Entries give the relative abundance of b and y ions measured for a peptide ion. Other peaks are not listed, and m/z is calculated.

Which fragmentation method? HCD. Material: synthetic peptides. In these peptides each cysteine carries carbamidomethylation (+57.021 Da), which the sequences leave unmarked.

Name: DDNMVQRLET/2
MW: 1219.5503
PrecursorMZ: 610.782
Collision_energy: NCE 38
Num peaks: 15
120.066 40 y1
231.061 59 b2
249.108 3 y2
345.104 100 b3
362.192 1 y3
476.145 19 b4
518.293 37 y4
575.213 3 b5
646.352 88 y5
745.420 90 y6
859.373 18 b7
876.461 27 y7
972.457 3 b8
990.504 8 y8
1101.499 3 b9

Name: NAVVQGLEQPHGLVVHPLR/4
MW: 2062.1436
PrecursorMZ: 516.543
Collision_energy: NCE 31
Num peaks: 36
175.119 15 y1
186.087 76 b2
193.132 2 y3++
261.661 8 y4++
285.156 100 b3
288.203 2 y2
311.195 3 y5++
343.210 1 y9+++
360.729 3 y6++
375.561 6 y10+++
384.224 8 b4
385.256 57 y3
445.782 5 y8++
461.261 3 y12+++
498.956 3 y13+++
512.283 4 b5
514.312 30 y9++
517.963 15 y14+++
522.315 33 y4
560.650 5 y15+++
562.838 64 y10++
593.672 2 y16+++
621.383 21 y5
626.867 8 y11++
630.351 1 b18+++
682.388 14 b7
691.389 22 y12++
720.452 15 y6
747.931 9 y13++
776.441 91 y14++
833.536 5 y7
840.471 13 y15++
890.005 2 y16++
890.557 32 y8
1027.616 7 y9
1124.669 24 y10

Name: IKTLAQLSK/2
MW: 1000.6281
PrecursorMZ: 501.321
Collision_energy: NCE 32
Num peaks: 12
147.113 5 y1
234.145 8 y2
242.186 19 b2
343.234 5 b3
347.229 8 y3
444.779 27 y8++
475.287 6 y4
546.325 16 y5
655.414 2 b6
659.409 20 y6
760.456 100 y7
888.551 9 y8

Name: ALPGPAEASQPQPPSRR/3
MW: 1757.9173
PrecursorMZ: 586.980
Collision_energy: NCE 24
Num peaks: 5
185.128 15 b2
562.302 10 y10++
710.868 15 y13++
739.379 15 y14++
787.905 100 y15++

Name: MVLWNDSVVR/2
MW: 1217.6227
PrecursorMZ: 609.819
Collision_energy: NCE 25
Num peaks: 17
175.119 7 y1
231.116 99 b2
274.187 5 y2
344.200 35 b3
373.256 2 y3
438.222 7 y7++
460.288 10 y4
494.764 61 y8++
530.280 8 b4
544.298 6 y9++
575.315 15 y5
644.323 2 b5
689.358 73 y6
759.349 1 b6
875.437 97 y7
988.521 100 y8
1087.589 7 y9

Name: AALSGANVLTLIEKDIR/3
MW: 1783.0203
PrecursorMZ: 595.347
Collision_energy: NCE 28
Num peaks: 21
143.081 11 b2
175.119 2 y1
256.166 9 b3
288.203 7 y2
343.198 4 b4
403.230 2 y3
494.295 2 y8++
531.325 3 y4
550.837 6 y9++
600.372 3 y10++
657.393 8 y11++
660.367 5 y5
692.912 7 y12++
721.422 51 y13++
764.938 100 y14++
773.452 6 y6
821.480 34 y15++
856.999 2 y16++
886.536 4 y7
987.583 9 y8
1100.667 8 y9

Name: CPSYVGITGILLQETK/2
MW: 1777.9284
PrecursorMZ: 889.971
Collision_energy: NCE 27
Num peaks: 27
147.113 8 y1
248.160 14 y2
258.091 11 b2
345.123 28 b3
377.203 8 y3
505.262 14 y4
508.186 22 b4
607.254 42 b5
618.346 11 y5
664.276 11 b6
731.430 17 y6
777.360 17 b7
809.956 8 y15++
844.514 47 y7
878.408 6 b8
901.535 36 y8
935.429 6 b9
1002.583 67 y9
1048.513 8 b10
1115.667 17 y10
1161.597 6 b11
1172.688 100 y11
1271.757 56 y12
1274.681 6 b12
1402.740 6 b13
1434.820 17 y13
1521.852 11 y14

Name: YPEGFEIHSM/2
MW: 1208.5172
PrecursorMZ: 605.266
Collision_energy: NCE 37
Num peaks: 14
150.058 17 y1
237.090 25 y2
261.123 29 b2
374.149 100 y3
390.166 6 b3
487.233 17 y4
523.734 23 y9++
616.276 10 y5
723.298 12 b6
763.344 4 y6
820.366 38 y7
836.383 17 b7
949.408 31 y8
1046.461 10 y9

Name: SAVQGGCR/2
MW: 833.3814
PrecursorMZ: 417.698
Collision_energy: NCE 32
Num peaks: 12
159.076 37 b2
175.119 12 y1
225.100 2 y4++
258.145 10 b3
289.129 5 y5++
335.150 3 y2
338.663 3 y6++
392.171 9 y3
449.193 100 y4
577.251 92 y5
676.320 36 y6
747.357 2 y7

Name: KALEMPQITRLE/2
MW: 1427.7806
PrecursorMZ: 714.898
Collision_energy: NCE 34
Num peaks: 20
200.139 8 b2
261.145 2 y2
313.223 9 b3
417.246 3 y3
428.748 6 y7++
442.266 6 b4
494.268 2 y8++
518.293 6 y4
573.307 12 b5
584.829 4 b10++
631.377 5 y5
641.371 2 b11++
759.436 5 y6
798.418 1 b7
856.489 100 y7
911.502 1 b8
987.529 33 y8
1116.572 24 y9
1229.656 22 y10
1300.693 19 y11